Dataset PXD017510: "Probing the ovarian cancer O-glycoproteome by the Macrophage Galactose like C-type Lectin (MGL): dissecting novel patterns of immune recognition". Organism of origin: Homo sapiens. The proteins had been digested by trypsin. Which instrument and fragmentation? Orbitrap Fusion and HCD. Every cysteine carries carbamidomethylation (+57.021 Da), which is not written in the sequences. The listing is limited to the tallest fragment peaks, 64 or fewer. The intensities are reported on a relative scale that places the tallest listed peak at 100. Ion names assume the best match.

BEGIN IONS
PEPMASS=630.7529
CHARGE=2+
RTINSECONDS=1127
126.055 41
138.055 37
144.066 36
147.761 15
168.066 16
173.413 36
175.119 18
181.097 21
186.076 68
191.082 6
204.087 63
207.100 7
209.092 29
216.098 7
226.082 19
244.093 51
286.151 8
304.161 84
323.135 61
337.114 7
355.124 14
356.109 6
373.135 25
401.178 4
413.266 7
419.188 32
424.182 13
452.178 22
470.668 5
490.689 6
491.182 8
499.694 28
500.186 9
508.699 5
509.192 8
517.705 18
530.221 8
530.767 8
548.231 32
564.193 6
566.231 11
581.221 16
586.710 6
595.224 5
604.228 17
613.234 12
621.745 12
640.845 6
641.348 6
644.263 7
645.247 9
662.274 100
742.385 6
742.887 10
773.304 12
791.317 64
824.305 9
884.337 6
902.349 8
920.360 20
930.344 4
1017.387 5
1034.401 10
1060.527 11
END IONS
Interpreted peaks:
- 662.274: y5
- 304.161: y2
- 791.317: y6
- 323.135: b3-H2O
- 244.093: int NE
- 548.231: y4
- 419.188: y3
- 209.092: b2-H2O
- 373.135: int NEE
- 452.178: b4-H2O
- 920.360: y7
- 226.082: int NE-H2O
- 517.705: y8^2
- 175.119: y1
- 581.221: b5-H2O
- 355.124: int NEE-H2O
- 621.745: parent-H2O^2
- 773.304: y6-H2O
- 566.231: y9^2
- 1034.401: y8
- 824.305: b7-H2O
- 645.247: y5-NH3
- 509.192: y8-NH3^2
- 286.151: y2-H2O
- 530.221: y4-H2O
- 902.349: y7-H2O
- 216.098: int NE-CO
- 644.263: y5-H2O
- 508.699: y8-H2O^2
- 401.178: y3-H2O
First choice: EPNEENEDER
ID confidence: very high
Alternative assignments: none in contention
Modified residues: none; Elemental formula: C48H73N15O25; Intensity explained: 57%; Cleavages seen: 9 of 9; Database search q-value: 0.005; Source protein: CD44 antigen (CD44, P16070); Position in protein: 277-286; Precursor neutral mass: 1259.491 Da; Termini: one end was not made by the enzyme